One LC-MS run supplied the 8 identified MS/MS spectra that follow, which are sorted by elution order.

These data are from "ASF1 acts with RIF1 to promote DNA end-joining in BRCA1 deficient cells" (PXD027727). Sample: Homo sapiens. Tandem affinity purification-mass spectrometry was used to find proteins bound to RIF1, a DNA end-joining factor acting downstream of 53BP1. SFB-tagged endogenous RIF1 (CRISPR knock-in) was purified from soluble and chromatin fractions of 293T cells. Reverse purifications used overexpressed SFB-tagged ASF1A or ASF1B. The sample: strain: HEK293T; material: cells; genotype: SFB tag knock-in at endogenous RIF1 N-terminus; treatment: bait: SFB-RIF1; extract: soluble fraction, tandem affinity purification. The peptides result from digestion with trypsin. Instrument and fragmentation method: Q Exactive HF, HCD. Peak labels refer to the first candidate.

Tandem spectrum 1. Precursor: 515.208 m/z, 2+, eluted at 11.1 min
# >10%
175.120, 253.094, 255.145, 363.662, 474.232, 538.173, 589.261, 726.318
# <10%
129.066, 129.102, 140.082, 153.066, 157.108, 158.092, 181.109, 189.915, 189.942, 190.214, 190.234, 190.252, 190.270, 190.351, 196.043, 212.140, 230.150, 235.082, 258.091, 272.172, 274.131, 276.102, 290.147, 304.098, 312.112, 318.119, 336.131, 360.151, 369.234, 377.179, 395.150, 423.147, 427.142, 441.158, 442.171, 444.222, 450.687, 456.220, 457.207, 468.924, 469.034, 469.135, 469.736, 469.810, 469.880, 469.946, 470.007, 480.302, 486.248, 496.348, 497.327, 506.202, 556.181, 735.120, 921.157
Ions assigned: {"175.120": "y1", "290.147": "y2", "377.179": "y3", "474.232": "y4", "589.261": "y5", "726.318": "y6", "363.662": "y6++", "450.687": "y7++", "304.098": "b2", "441.158": "b3", "556.181": "b4", "157.108": "y1-H2O", "158.092": "y1-NH3", "360.151": "y3-NH3", "456.220": "y4-H2O", "457.207": "y4-NH3", "442.171": "y7-NH3++", "423.147": "b3-H2O", "538.173": "b4-H2O", "318.119": "b5-H2O++", "276.102": "a2", "506.202": "p-H2O++", "253.094": "internal HD", "312.112": "internal C[+71.0371]H", "427.142": "internal C[+71.0371]HD"}
Candidate: EC[+71.0371]HDPSDR
Confidence: fairly high
Could also be: none in contention

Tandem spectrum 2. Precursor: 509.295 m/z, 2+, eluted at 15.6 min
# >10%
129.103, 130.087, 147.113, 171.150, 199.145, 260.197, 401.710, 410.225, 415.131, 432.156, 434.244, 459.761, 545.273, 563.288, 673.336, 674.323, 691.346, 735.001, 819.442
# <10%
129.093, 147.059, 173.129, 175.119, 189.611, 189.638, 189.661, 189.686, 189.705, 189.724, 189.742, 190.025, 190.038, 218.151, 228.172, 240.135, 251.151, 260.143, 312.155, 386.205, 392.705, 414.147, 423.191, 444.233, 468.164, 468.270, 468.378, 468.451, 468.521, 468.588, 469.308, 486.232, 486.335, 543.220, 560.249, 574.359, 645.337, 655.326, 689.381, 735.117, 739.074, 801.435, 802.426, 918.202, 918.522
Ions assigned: {"147.113": "y1", "260.197": "y2", "434.244": "y3", "563.288": "y4", "691.346": "y5", "819.442": "y6", "410.225": "y6++", "459.761": "y7++", "199.145": "b2", "129.103": "y1-H2O", "130.087": "y1-NH3", "545.273": "y4-H2O", "673.336": "y5-H2O", "674.323": "y5-NH3", "801.435": "y6-H2O", "401.710": "y6-NH3++", "171.150": "a2", "228.172": "internal VK", "386.205": "internal KQE", "414.147": "internal QEC[+71.0371]-H2O", "432.156": "internal QEC[+71.0371]", "560.249": "internal KQEC[+71.0371]"}
Candidate: VVKQEC[+71.0371]IK
Confidence: fairly high
Could also be: none in contention

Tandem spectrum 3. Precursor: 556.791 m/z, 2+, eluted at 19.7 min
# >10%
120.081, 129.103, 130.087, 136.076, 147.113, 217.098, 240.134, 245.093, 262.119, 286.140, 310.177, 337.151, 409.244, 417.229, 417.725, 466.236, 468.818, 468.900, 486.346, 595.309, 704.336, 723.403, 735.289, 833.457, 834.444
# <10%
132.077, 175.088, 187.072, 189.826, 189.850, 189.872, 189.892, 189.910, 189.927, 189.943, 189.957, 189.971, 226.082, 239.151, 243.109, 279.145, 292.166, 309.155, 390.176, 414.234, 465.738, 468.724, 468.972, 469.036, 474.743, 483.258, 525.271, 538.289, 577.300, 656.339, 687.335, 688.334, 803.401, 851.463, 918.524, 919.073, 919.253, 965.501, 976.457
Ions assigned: {"147.113": "y1", "310.177": "y2", "409.244": "y3", "538.289": "y4", "595.309": "y5", "723.403": "y6", "851.463": "y7", "965.501": "y8", "483.258": "y8++", "262.119": "b2", "390.176": "b3", "704.336": "b6", "803.401": "b7", "129.103": "y1-H2O", "130.087": "y1-NH3", "292.166": "y2-H2O", "577.300": "y5-H2O", "833.457": "y7-H2O", "834.444": "y7-NH3", "417.229": "y7-H2O++", "417.725": "y7-NH3++", "474.743": "y8-NH3++", "245.093": "b2-NH3", "279.145": "b5-H2O++", "187.072": "internal GE", "243.109": "internal NQ", "286.140": "internal GEV", "414.234": "internal KGEV", "120.081": "F immonium", "136.076": "Y immonium"}
Candidate: FNQKGEVYK
Confidence: high
Could also be: none in contention
Intensity explained: 70%
Backbone bonds with an ion: 8 of 8

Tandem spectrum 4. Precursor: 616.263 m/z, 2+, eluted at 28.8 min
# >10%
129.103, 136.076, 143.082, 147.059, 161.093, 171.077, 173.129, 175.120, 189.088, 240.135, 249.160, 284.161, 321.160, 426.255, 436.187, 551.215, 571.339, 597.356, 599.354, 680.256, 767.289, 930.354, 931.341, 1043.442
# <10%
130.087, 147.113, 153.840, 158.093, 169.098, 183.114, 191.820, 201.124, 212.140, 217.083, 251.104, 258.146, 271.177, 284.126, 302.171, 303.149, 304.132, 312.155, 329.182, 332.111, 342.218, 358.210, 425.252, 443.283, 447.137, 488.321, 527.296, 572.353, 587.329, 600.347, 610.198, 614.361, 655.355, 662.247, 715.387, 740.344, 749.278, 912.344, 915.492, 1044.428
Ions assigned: {"147.113": "y1", "321.160": "y2", "436.187": "y3", "551.215": "y4", "680.256": "y5", "767.289": "y6", "930.354": "y7", "1043.442": "y8", "189.088": "b2", "302.171": "b3", "129.103": "y1-H2O", "130.087": "y1-NH3", "303.149": "y2-H2O", "304.132": "y2-NH3", "662.247": "y5-H2O", "749.278": "y6-H2O", "912.344": "y7-H2O", "171.077": "b2-H2O", "284.161": "b3-H2O", "161.093": "a2", "173.129": "internal SL-CO", "183.114": "internal SL-H2O", "201.124": "internal SL", "217.083": "internal SE", "251.104": "internal YS", "332.111": "internal SED", "447.137": "internal SEDD", "136.076": "Y immonium"}
Candidate: TSLYSEDDC[+71.0371]K
Confidence: fairly high
Could also be: none in contention

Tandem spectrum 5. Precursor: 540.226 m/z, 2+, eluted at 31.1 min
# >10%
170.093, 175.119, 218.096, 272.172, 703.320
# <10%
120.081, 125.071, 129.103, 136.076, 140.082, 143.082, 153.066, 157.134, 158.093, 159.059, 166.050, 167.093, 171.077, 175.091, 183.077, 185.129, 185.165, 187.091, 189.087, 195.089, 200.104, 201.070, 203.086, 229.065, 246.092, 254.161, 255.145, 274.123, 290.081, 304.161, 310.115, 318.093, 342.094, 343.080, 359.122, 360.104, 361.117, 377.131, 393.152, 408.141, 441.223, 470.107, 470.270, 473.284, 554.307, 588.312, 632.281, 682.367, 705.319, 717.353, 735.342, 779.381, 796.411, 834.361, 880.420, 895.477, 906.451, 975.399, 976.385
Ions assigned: {"175.119": "y1", "272.172": "y2", "632.281": "y5", "703.320": "y6", "834.361": "y7", "246.092": "b2", "377.131": "b3", "158.093": "y1-NH3", "254.161": "y2-H2O", "255.145": "y2-NH3", "229.065": "b2-NH3", "359.122": "b3-H2O", "360.104": "b3-NH3", "218.096": "a2", "143.082": "internal AA", "175.091": "internal MA-CO", "203.086": "internal MA", "274.123": "internal MAA", "290.081": "internal C[+71.0371]D", "361.117": "internal AC[+71.0371]D"}
Candidate: NMMAAC[+71.0371]DPR
Confidence: fairly high
Could also be: none in contention

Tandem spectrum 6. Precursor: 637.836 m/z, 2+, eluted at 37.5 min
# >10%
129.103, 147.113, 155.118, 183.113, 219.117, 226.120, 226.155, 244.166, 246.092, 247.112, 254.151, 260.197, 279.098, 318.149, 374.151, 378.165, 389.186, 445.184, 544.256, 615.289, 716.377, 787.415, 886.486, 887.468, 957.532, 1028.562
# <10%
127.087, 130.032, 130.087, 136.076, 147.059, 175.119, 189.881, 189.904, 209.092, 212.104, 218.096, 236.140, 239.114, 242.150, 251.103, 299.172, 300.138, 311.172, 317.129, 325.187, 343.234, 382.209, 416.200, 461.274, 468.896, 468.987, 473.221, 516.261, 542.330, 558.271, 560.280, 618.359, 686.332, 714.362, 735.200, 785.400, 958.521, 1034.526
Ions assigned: {"147.113": "y1", "244.166": "y2", "343.234": "y3", "542.330": "y5", "716.377": "y6", "787.415": "y7", "886.486": "y8", "1028.562": "y10", "247.112": "b2", "318.149": "b3", "389.186": "b4", "129.103": "y1-H2O", "130.087": "y1-NH3", "226.155": "y2-H2O", "183.113": "b2-CH4SO", "254.151": "b3-CH4SO", "300.138": "b3-H2O", "325.187": "b4-CH4SO", "219.117": "a2", "218.096": "internal AC[+71.0371]-CO", "242.150": "internal VAA", "246.092": "internal AC[+71.0371]", "299.172": "internal AQV", "317.129": "internal AC[+71.0371]A", "374.151": "internal C[+71.0371]AQ", "416.200": "internal AVAC[+71.0371]", "445.184": "internal AC[+71.0371]AQ", "473.221": "internal C[+71.0371]AQV"}
Candidate: M[+15.9949]VAAVAC[+71.0371]AQVPK
Confidence: fairly high
Could also be: none in contention

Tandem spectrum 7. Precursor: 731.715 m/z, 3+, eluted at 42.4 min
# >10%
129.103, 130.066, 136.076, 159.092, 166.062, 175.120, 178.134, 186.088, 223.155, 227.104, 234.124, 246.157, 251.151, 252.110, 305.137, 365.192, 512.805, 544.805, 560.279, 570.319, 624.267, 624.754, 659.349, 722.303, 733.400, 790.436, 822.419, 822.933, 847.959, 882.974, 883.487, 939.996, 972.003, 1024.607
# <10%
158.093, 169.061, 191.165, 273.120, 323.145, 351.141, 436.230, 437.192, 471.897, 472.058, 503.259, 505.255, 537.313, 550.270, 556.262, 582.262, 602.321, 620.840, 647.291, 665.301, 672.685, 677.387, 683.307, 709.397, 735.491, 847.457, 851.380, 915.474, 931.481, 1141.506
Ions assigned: {"175.120": "y1", "790.436": "y6", "544.805": "y9++", "602.321": "y10++", "822.419": "y14++", "972.003": "y17++", "251.151": "b2", "365.192": "b3", "436.230": "b4", "550.270": "b5", "158.093": "y1-NH3", "1024.607": "y9-CH4SO", "512.805": "y9-CH4SO++", "570.319": "y10-CH4SO++", "939.996": "y17-CH4SO++", "223.155": "a2", "323.145": "internal HNA", "437.192": "internal HNAN", "556.262": "internal PELTD"}
Candidate: IHNANPELTDGQIQAM(+15.99)LRR
Confidence: fairly high
Could also be: none in contention
Intensity explained: 47%
Backbone bonds with an ion: 8 of 18

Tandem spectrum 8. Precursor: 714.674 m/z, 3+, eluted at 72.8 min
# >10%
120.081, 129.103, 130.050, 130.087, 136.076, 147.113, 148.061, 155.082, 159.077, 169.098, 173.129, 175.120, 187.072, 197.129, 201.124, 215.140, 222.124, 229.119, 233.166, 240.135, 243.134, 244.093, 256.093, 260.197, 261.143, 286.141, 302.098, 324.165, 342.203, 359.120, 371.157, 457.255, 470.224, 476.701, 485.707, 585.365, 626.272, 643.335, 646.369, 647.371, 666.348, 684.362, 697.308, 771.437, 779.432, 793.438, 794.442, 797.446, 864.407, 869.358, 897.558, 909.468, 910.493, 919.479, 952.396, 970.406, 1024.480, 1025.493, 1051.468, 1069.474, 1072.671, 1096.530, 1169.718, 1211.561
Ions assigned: {"148.061": "y1", "261.143": "y2", "324.165": "b3", "626.272": "b5", "697.308": "b6", "869.358": "b8", "970.406": "b9", "485.707": "b9++", "1069.474": "b10", "130.050": "y1-H2O", "243.134": "y2-H2O", "169.098": "b2-H2O", "952.396": "b9-H2O", "476.701": "b9-H2O++", "1051.468": "b10-H2O", "244.093": "internal AGD", "286.141": "internal VGE", "302.098": "internal EGD", "342.203": "internal DLL", "359.120": "internal GEGD"}
Candidate: SVHC[+71.0371]QAGDTVGEGDLLVELE
Confidence: fairly high
Could also be: none in contention